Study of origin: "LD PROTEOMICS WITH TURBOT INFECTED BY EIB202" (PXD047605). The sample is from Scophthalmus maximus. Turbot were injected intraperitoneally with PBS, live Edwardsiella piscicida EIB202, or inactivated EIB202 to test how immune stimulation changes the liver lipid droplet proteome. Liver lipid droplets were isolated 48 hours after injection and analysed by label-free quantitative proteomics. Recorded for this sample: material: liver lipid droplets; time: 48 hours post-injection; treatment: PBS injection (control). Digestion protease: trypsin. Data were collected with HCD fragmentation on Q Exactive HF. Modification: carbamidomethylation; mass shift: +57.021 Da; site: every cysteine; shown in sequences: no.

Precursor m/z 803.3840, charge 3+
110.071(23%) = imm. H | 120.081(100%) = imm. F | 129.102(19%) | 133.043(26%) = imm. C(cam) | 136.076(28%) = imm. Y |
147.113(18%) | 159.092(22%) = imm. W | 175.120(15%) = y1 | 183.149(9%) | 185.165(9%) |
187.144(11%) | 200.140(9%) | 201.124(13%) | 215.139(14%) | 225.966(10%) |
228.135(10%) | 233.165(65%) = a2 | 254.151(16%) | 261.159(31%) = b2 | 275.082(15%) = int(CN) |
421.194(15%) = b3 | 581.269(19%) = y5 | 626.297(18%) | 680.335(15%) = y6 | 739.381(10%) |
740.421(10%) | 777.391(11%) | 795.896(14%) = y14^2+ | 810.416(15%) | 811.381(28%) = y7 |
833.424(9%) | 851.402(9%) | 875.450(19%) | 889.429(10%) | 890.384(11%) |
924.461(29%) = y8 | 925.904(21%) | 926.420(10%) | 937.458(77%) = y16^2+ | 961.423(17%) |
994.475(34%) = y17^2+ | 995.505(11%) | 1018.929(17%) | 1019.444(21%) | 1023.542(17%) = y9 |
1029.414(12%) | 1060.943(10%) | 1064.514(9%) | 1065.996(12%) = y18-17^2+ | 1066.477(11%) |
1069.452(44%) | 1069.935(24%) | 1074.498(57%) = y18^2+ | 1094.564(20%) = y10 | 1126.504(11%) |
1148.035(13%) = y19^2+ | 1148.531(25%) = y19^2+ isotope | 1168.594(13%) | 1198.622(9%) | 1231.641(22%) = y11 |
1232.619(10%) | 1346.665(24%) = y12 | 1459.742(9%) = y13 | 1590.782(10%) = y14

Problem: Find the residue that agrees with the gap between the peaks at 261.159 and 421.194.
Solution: For a gap of 160.035, the match is cysteine (C) with carbamidomethylation, with residue mass 160.031.

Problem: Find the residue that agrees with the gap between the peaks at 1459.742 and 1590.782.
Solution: With a residue mass of 131.040, methionine (M) matches the gap of 131.040.

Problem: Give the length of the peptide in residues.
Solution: The peptide is 20 residues long.

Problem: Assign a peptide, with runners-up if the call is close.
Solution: IFCNPWMIDHAVLMVGYGER [almost certain]

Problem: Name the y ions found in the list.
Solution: y1, y5, y6, y7, y8, y9, y10, y11, y12, y13, y14, y16, y17, y18 and y19.

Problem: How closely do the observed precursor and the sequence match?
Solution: Computed m/z 803.3831, giving +1.1 ppm error.